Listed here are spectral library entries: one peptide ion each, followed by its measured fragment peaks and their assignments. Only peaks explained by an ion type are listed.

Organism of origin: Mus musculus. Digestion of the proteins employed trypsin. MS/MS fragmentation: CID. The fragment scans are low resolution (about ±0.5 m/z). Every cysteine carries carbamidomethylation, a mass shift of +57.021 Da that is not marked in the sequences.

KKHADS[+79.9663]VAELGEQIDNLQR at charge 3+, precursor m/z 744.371
[
530.3 | 0.10 = y_4+
531.5 | 0.17 = b_10-H3PO4++
580.5 | 0.32 = b_10++ or b_5+
624.6 | 0.08 = b_12-H3PO4++
645.5 | 0.24 = y_5+
646.5 | 0.08 = y_5+ iso1
658.2 | 0.09 = y_11++
673.5 | 0.14 = b_12++
688.6 | 0.20 = b_13-H3PO4++
711.8 | 1.00 = precursor-H3PO4+++
758.6 | 0.19 = y_6+
759.5 | 0.06 = y_6+ iso1
794.2 | 0.27 = b_14++
851.7 | 0.12 = b_15++
859.7 | 0.06 = b_16-H3PO4++
886.6 | 0.14 = y_7+
887.6 | 0.04 = y_7+ iso1
965.3 | 0.14 = b_17++
1015.7 | 0.05 = y_8+
1016.6 | 0.04 = y_8+ iso1
1046.5 | 0.06 = b_9+
1072.6 | 0.19 = y_9+
1073.6 | 0.15 = y_9+ iso1
]
Certainty: very likely